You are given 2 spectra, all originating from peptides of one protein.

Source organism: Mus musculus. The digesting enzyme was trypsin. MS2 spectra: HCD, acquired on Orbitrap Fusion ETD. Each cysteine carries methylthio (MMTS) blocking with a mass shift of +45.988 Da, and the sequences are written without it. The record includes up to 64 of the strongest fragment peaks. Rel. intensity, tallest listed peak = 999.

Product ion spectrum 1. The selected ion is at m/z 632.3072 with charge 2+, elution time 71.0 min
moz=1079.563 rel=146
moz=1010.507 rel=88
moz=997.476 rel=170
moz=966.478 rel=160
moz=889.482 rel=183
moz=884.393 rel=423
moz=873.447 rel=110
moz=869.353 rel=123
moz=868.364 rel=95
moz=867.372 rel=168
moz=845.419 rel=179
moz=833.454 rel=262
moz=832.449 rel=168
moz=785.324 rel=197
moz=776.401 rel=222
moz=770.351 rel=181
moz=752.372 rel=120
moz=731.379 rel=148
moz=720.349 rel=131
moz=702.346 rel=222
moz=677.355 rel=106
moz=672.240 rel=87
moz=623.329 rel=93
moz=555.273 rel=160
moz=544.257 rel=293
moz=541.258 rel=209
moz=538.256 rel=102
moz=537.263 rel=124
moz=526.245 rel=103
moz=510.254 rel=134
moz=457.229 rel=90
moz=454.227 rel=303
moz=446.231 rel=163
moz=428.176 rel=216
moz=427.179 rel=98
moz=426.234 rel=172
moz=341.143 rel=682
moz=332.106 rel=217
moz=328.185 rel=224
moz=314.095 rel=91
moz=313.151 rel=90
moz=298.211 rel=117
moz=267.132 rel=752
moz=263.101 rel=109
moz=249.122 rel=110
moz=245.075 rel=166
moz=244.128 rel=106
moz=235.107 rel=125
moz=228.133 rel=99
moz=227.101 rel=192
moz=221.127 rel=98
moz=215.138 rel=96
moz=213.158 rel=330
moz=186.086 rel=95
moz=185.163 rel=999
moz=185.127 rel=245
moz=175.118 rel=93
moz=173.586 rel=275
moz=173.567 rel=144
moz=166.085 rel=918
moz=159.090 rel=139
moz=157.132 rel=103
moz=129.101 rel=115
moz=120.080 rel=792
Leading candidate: LVDESPENLTF (0.99)
Peak assignments: immonium F at 120.080; y1 at 166.085; a2 at 185.163; b2 at 213.158; LT internal at 215.138; PE internal at 227.101; NL internal at 228.133; DE internal at 245.075; y2-H2O at 249.122; y2 at 267.132; DES-H2O internal at 314.095; b3 at 328.185; DES internal at 332.106; PEN internal at 341.143; SPEN internal at 428.176; PENL internal at 454.227; b4 at 457.229; b5-H2O at 526.245; b5 at 544.257; PENLT internal at 555.273; y6-H2O at 702.346; y6 at 720.349; b7 at 770.351; b8-NH3 at 867.372; b8 at 884.393; b9 at 997.476

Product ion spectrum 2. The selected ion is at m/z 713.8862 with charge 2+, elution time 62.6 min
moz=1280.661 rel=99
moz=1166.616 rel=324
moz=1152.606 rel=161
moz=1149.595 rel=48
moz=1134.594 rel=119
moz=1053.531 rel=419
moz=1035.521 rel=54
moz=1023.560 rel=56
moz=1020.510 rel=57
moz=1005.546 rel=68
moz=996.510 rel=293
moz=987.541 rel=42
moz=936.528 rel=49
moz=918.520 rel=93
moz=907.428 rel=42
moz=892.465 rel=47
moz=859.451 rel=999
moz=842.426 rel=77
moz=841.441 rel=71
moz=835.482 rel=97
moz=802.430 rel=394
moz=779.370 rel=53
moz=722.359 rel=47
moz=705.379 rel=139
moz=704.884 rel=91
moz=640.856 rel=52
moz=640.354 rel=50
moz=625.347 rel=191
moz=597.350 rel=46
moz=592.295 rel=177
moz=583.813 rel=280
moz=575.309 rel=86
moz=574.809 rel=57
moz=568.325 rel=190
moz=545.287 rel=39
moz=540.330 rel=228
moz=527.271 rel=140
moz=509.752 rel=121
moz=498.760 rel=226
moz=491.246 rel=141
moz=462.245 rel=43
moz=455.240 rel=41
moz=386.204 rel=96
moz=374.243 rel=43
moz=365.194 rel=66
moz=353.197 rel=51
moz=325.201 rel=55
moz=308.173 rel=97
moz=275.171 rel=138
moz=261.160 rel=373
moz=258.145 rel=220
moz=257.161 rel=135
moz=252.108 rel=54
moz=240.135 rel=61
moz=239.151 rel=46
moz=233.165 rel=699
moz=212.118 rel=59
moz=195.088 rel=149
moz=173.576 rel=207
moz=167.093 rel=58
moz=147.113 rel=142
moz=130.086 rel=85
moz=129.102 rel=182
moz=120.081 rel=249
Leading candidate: FILGHGPLTSEQK (0.99)
Peak assignments: immonium F at 120.081; y1-H2O at 129.102; y1-NH3 at 130.086; y1 at 147.113; GH-CO internal at 167.093; GH internal at 195.088; a2 at 233.165; GHG internal at 252.108; y2-H2O at 257.161; y2-NH3 at 258.145; b2 at 261.160; y2 at 275.171; LGH internal at 308.173; y6(2+) at 353.197; LGHG internal at 365.194; b3 at 374.243; y3-H2O at 386.204; y4 at 491.246; y9(2+) at 498.760; y10(2+) at 527.271; a5 at 540.330; b5 at 568.325; y11-H2O(2+) at 574.809; y11(2+) at 583.813; y5 at 592.295; a6 at 597.350; b6 at 625.347; y12(2+) at 640.354; y12(2+)+i at 640.856; parent-H2O(2+) at 704.884; y6 at 705.379; y7 at 802.430; b8 at 835.482; y8-H2O at 841.441; y8-NH3 at 842.426; y8 at 859.451; b9-H2O at 918.520; b9 at 936.528; y9 at 996.510; b10-H2O at 1005.546; b10 at 1023.560; y10-H2O at 1035.521; y10 at 1053.531; b11-H2O at 1134.594; y11-NH3 at 1149.595; b11 at 1152.606; y11 at 1166.616; b12 at 1280.661

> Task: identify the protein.
Odorant-binding protein 1a (Obp1a, Q9D3H2).

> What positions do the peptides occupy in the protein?
LVDESPENLTF (97-107), FILGHGPLTSEQK (123-135).

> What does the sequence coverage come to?
Coverage: 24 of 163 residues, 15%.